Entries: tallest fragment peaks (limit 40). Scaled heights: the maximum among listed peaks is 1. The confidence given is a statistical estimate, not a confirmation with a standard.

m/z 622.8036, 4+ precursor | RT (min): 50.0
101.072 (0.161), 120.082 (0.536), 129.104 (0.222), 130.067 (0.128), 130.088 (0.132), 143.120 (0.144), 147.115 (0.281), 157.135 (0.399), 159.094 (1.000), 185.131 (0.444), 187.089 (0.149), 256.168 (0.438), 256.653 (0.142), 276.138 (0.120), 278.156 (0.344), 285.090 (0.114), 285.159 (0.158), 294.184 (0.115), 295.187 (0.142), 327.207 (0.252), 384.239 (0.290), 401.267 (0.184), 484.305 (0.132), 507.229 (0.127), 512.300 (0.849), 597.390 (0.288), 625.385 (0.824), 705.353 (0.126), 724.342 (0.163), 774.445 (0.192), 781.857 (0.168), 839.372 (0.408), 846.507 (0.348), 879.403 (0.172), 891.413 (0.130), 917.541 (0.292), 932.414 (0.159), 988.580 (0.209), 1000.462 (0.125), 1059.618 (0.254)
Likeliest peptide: RVQQLWDDFQTAHQLDNDMK (very high)
Formula: C107H162N32O35S
Theoretical neutral mass: 2487.1601 Da
Cleavages seen: 10 of 19
Observed mass: 2487.185 Da
Order taken from the database: R1-Q3, F9-A12, H13-D16, N17-D18
Marked peaks: 101.072: immonium Q, 120.082: immonium F, 129.104: y1-H2O+, 130.088: y1-NH3+, 147.115: y1+, 159.094: immonium W, 256.653: b4++, 276.138: internal FQ, 278.156: y2+, 384.239: b3+, 484.305: a4+, 507.229: y4+, 512.300: b4+, 597.390: a5+, 625.385: b5+, 724.342: y12++, 781.857: y13++, 839.372: y14++, 932.414: y15++, 1000.462: y8+
Looks chimeric with: ALAAAGLEVTSIK [z=2] - 185.131: b2+, 256.168: b3+, 327.207: b4+, 846.507: y8+, 917.541: y9+, 988.580: y10+, 1059.618: y11+

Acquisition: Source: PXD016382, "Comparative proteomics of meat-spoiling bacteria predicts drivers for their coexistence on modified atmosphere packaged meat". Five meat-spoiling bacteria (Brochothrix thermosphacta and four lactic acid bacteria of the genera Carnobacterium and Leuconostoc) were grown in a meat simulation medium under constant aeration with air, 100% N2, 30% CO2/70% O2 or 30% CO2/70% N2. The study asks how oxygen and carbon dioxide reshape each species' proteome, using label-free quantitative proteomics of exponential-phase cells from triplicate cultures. Experimental condition: material: bacterial cells; medium: meat simulation medium; time: exponential growth phase. The proteins underwent trypsin digestion. Setup: Q Exactive HF-X, HCD.